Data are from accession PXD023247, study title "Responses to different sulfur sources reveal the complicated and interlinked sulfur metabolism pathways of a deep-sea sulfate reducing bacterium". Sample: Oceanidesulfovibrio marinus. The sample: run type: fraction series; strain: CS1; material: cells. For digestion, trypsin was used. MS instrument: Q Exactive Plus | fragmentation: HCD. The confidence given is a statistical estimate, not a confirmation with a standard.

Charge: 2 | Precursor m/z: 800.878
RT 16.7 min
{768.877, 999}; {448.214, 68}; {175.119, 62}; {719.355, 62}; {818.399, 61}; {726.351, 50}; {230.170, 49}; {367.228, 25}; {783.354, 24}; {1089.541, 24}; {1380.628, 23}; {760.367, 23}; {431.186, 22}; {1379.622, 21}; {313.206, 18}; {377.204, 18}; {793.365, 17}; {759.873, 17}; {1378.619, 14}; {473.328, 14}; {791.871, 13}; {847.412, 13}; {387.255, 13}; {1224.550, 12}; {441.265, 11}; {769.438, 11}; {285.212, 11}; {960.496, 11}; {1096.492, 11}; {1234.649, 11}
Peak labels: precursor-CH4SO(2+) (768.877); y4 (448.214); y1 (175.119); b4-CH4SO (719.355); y7 (818.399); intact tag (230.170); b4 (783.354); b7-CH4SO (1089.541); y4-NH3 (431.186); b1 (377.204); precursor-H2O(2+) (791.871); b5-CH4SO (847.412); y10 (1224.550); b2-CH4SO (441.265); b6-CH4SO (960.496); y9 (1096.492)
What it could be: {"[+229.1629]-M[+15.9949]QYDQLESGER": 0.99}
Theoretical neutral mass: 1599.7402 Da
Matched intensity: 85%
Bonds covered: 5 of 10
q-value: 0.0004
From protein: Alanine--tRNA ligase (alaS, A0ABX6NMT4)
Location: 210-220
Organism: Oceanidesulfovibrio marinus
Observed mass: 1599.741 Da
Order taken from the database: Y3-D4, Q5-E7, S8-E10